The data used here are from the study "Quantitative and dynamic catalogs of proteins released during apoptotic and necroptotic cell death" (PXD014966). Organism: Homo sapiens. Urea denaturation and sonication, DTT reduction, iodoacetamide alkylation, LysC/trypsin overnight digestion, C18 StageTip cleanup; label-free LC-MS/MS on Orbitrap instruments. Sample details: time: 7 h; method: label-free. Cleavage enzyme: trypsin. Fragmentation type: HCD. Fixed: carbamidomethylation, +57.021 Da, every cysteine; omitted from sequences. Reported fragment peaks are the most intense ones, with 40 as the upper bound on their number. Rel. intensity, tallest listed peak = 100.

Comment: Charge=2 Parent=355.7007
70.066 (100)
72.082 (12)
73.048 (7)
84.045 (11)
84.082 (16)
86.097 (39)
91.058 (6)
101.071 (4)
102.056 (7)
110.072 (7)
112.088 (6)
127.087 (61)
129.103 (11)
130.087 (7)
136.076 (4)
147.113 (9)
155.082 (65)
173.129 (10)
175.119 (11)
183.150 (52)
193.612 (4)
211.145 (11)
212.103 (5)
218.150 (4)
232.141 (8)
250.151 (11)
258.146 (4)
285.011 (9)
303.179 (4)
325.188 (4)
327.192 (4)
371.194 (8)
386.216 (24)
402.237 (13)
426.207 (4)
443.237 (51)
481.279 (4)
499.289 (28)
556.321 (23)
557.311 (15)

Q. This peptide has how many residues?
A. 8 residues in total.

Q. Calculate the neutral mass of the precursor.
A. By the relation M = (m/z − 1.00728) × 2, M is 709.387 Da.

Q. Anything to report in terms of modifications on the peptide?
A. No, nothing to report.

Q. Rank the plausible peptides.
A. GPLGPGGR, probability 0.99

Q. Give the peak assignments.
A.
ion	m/z
y1	175.12
y2	232.14
y4	386.22
y4 2+	193.61
y5	443.24
y6	556.32
y7 2+	327.19
b2	155.08
b4	325.19
y5-NH3	426.21
a2	127.09
int. PL-CO	183.15
int. PL	211.15
int. GPG	212.10
imm. P	70.07
imm. L/I	86.10
imm. R-NH3	112.09

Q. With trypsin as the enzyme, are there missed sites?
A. The peptide contains none.

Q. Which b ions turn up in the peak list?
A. b2 and b4.

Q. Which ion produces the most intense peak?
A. Identity of m/z 70.066: imm. P - the immonium ion of proline.